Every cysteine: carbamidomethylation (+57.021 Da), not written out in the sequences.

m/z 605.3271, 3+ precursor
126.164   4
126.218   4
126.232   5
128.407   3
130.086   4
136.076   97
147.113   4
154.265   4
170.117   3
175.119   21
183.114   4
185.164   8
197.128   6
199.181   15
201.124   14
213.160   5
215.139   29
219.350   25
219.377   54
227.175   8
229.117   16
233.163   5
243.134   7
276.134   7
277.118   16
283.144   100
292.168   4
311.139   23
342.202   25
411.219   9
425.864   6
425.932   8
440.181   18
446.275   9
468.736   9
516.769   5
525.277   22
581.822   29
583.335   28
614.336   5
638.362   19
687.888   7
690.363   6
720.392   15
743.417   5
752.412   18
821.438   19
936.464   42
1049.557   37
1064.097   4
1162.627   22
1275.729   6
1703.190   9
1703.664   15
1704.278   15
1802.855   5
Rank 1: YFEVILIDTHHSAIR, near certain, 99%
Calculated mass: 1812.9523 Da; Precursor error: +4.0 ppm; Bonds covered: 11 of 14; Species: Drosophila melanogaster; Measured neutral mass: 1812.959 Da; Stretches of unproven order: Y1-F2, S12-I14
Fragment assignments:
126.164   4 n/a
126.218   4 n/a
126.232   5 n/a
128.407   3 n/a
130.086   4 n/a
136.076   97 imm. Y
147.113   4 n/a
154.265   4 n/a
170.117   3 n/a
175.119   21 y1
183.114   4 n/a
185.164   8 int VI-CO
197.128   6 n/a
199.181   15 int IL-CO
201.124   14 int EV-CO
213.160   5 int VI
215.139   29 n/a
219.350   25 n/a
219.377   54 n/a
227.175   8 int IL
229.117   16 int EV
233.163   5 n/a
243.134   7 n/a
276.134   7 n/a
277.118   16 int FE
283.144   100 a2
292.168   4 y5(2+)
311.139   23 b2
342.202   25 int EVI
411.219   9 y7(2+)
425.864   6 n/a
425.932   8 n/a
440.181   18 b3
446.275   9 y4
468.736   9 y8(2+)
516.769   5 y9-NH3(2+)
525.277   22 y9(2+)
581.822   29 y10(2+)
583.335   28 y5
614.336   5 n/a
638.362   19 y11(2+)
687.888   7 y12(2+)
690.363   6 n/a
720.392   15 y6
743.417   5 y13-H2O(2+)
752.412   18 y13(2+)
821.438   19 y7
936.464   42 y8
1049.557   37 y9
1064.097   4 n/a
1162.627   22 y10
1275.729   6 y11
1703.190   9 n/a
1703.664   15 n/a
1704.278   15 n/a
1802.855   5 n/a

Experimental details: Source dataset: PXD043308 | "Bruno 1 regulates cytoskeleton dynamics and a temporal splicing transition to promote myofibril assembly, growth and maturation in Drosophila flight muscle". Sampled organism(s): Drosophila melanogaster. Recorded for this sample: material: flight muscle. Proteins were subjected to digestion with trypsin. Instrument: Q Exactive HF (fragmentation by HCD).